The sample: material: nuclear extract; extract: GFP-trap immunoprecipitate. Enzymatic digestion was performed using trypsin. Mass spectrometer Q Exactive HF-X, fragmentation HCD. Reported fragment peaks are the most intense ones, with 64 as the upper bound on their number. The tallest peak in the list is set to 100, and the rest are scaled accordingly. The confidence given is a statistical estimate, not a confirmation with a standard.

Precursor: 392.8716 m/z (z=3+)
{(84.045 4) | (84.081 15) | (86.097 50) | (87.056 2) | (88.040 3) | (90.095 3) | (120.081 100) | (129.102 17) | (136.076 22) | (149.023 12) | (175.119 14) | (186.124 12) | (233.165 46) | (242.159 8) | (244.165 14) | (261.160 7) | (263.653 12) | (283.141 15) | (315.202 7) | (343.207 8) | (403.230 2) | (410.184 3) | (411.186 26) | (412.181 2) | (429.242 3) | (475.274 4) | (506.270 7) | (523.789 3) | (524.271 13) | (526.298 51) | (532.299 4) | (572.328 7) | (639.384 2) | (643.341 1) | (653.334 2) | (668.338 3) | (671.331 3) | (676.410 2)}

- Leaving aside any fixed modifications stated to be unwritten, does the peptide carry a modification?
  Yes, this peptide carries a heavy SILAC label on R1 and a heavy SILAC label on K9.

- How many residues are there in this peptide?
  It has 9 residues.

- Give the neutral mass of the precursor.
  In daltons, 1175.593, from (m/z − 1.00728) × 3.

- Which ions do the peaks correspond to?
  242.16 y2+, 343.21 y3+, 506.27 y4+, 653.33 y5+, 411.19 b3+, 524.27 b4+, 671.33 b5+, 643.34 a5+, 233.17 internal IF-CO, 261.16 internal IF, 84.05 imm E-H2O, 86.10 imm L/I, 88.04 imm D, 120.08 imm F, 136.08 imm Y

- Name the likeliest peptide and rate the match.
  R[+10.0083]EDIFYTSK[+8.0142] (high, 98%)

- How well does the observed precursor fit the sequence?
  Taking 392.8720 as the calculated m/z, the error equals -1.0 ppm.

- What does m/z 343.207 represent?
  That's y3+ at m/z 343.207, in other words the last 3 residues (TSK), charge 1+.